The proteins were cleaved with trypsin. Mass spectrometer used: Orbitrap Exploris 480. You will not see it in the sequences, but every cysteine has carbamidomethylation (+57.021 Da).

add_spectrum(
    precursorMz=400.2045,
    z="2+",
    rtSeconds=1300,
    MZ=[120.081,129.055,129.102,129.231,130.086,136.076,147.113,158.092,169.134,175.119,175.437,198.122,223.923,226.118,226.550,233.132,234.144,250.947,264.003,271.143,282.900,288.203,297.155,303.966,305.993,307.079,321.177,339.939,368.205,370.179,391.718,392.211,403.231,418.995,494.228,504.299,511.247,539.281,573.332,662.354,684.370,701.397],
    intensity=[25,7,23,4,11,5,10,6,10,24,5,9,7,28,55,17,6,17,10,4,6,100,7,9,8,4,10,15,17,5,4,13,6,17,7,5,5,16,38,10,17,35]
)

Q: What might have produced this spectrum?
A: M(ox)LFASSK
Est. probability: 99%

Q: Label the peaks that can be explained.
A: 147.113 -> y1, 234.144 -> y2, 321.177 -> y3, 392.211 -> y4, 539.281 -> y5, 129.102 -> y1-H2O, 130.086 -> y1-NH3, 233.132 -> a2, 368.205 -> prec-CH4SO++, 120.081 -> immonium F